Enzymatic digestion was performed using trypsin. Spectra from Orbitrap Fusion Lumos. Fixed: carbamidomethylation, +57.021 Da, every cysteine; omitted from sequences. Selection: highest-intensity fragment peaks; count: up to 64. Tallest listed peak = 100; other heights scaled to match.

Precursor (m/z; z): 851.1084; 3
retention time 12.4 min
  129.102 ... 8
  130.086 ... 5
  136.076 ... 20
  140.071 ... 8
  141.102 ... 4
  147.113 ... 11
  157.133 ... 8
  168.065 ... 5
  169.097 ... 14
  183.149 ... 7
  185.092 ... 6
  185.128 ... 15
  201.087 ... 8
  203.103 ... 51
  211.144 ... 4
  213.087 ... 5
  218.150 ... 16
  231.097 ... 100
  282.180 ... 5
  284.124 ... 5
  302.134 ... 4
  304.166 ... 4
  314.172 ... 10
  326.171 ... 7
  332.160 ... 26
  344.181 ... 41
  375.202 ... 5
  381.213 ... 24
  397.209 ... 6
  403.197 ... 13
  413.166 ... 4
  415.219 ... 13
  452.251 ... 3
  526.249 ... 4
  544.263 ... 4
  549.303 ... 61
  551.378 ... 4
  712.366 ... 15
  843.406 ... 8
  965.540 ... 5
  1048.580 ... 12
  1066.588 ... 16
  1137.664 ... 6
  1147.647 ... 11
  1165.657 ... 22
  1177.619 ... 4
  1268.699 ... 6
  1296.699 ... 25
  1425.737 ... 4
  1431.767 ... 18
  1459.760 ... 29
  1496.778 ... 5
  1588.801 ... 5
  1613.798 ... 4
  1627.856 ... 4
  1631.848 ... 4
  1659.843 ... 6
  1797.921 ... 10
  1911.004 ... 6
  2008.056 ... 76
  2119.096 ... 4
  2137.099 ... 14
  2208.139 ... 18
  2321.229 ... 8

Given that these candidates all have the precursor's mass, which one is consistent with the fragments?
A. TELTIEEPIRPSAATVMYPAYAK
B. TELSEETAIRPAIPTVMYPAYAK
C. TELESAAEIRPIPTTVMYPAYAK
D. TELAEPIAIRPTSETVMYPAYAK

Candidate D: TELAEPIAIRPTSETVMYPAYAK. b and y ions with a match: 11 for A, 11 for B, 11 for C and 18 for D.

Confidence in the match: 99%
Explained peaks:
129.102: y(1)-H2O+
130.086: y(1)-NH3+
136.076: imm Y
141.102: internal PA-CO
147.113: y(1)+
157.133: internal LA-CO
169.097: internal PA
183.149: internal PI-CO
185.128: internal LA
201.087: internal AE
203.103: a(2)+
211.144: internal PI
213.087: b(2)-H2O+
218.150: y(2)+
231.097: b(2)+
282.180: internal PIA
314.172: internal ELA
326.171: b(3)-H2O+
332.160: internal YPA
344.181: b(3)+
381.213: y(3)+
397.209: b(4)-H2O+
403.197: internal PAYA
415.219: b(4)+
452.251: y(4)+
526.249: b(5)-H2O+
544.263: b(5)+
549.303: y(5)+
712.366: y(6)+
843.406: y(7)+
1613.798: y(14)+
1797.921: y(16)+
1911.004: y(17)+
2008.056: y(18)+
2119.096: y(19)-H2O+
2137.099: y(19)+
2208.139: y(20)+
2321.229: y(21)+